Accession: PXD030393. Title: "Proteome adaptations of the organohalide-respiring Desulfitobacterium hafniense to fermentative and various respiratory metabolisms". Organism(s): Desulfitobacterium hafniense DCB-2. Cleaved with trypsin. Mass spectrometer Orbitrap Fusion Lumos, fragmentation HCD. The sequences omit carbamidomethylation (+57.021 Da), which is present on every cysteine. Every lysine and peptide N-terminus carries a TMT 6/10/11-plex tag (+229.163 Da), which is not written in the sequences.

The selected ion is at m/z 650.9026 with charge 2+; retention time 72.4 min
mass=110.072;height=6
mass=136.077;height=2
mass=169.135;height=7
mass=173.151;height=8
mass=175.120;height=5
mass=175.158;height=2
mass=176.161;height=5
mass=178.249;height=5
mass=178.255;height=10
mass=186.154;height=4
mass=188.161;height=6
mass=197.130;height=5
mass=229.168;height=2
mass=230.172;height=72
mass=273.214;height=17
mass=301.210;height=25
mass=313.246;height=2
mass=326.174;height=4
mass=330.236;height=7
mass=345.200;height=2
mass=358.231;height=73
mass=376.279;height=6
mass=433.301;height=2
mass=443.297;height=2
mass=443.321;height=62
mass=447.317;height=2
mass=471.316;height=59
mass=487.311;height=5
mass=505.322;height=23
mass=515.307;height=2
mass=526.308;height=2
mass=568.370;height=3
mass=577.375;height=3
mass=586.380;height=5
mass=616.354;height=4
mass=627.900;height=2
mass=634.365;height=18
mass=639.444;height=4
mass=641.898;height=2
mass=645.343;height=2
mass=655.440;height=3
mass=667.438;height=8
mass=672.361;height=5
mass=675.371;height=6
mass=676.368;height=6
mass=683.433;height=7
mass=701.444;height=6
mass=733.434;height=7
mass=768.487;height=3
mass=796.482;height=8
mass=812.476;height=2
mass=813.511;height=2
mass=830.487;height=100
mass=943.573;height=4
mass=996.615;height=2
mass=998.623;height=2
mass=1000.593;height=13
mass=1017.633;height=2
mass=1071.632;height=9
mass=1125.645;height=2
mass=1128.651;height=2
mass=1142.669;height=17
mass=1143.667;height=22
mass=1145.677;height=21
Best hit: AGIPVEKE, 99%
Mods: only the fixed ones
Monoisotopic mass: 1299.7804 Da
Error: +7.9 ppm
Explained intensity: 75%
Protein: Nitrate reductase gamma subunit (Dhaf_0256, B8G0Q5)
Position in protein: 326-333
Protein's organism: Desulfitobacterium hafniense
Measured neutral mass: 1299.791 Da
Residues whose order the peaks leave open: none
Explained peaks:
mass=110.072;height=6 (?)
mass=136.077;height=2 (?)
mass=169.135;height=7 (int PV-CO)
mass=173.151;height=8 (?)
mass=175.120;height=5 (?)
mass=175.158;height=2 (?)
mass=176.161;height=5 (?)
mass=178.249;height=5 (?)
mass=178.255;height=10 (?)
mass=186.154;height=4 (?)
mass=188.161;height=6 (?)
mass=197.130;height=5 (int PV)
mass=229.168;height=2 (?)
mass=230.172;height=72 (tag ion)
mass=273.214;height=17 (a1+)
mass=301.210;height=25 (b1+)
mass=313.246;height=2 (?)
mass=326.174;height=4 (int PVE)
mass=330.236;height=7 (a2+)
mass=345.200;height=2 (?)
mass=358.231;height=73 (b2+)
mass=376.279;height=6 (?)
mass=433.301;height=2 (?)
mass=443.297;height=2 (?)
mass=443.321;height=62 (a3+)
mass=447.317;height=2 (?)
mass=471.316;height=59 (b3+)
mass=487.311;height=5 (y2-H2O+)
mass=505.322;height=23 (y2+)
mass=515.307;height=2 (?)
mass=526.308;height=2 (?)
mass=568.370;height=3 (b4+)
mass=577.375;height=3 (b7++)
mass=586.380;height=5 (int VEK)
mass=616.354;height=4 (y3-H2O+)
mass=627.900;height=2 (?)
mass=634.365;height=18 (y3+)
mass=639.444;height=4 (a5+)
mass=641.898;height=2 (p-H2O++)
mass=645.343;height=2 (?)
mass=655.440;height=3 (?)
mass=667.438;height=8 (b5+)
mass=672.361;height=5 (?)
mass=675.371;height=6 (?)
mass=676.368;height=6 (?)
mass=683.433;height=7 (int PVEK)
mass=701.444;height=6 (?)
mass=733.434;height=7 (y4+)
mass=768.487;height=3 (a6+)
mass=796.482;height=8 (b6+)
mass=812.476;height=2 (y5-H2O+)
mass=813.511;height=2 (?)
mass=830.487;height=100 (y5+)
mass=943.573;height=4 (y6+)
mass=996.615;height=2 (?)
mass=998.623;height=2 (?)
mass=1000.593;height=13 (y7+)
mass=1017.633;height=2 (?)
mass=1071.632;height=9 (?)
mass=1125.645;height=2 (?)
mass=1128.651;height=2 (?)
mass=1142.669;height=17 (?)
mass=1143.667;height=22 (?)
mass=1145.677;height=21 (?)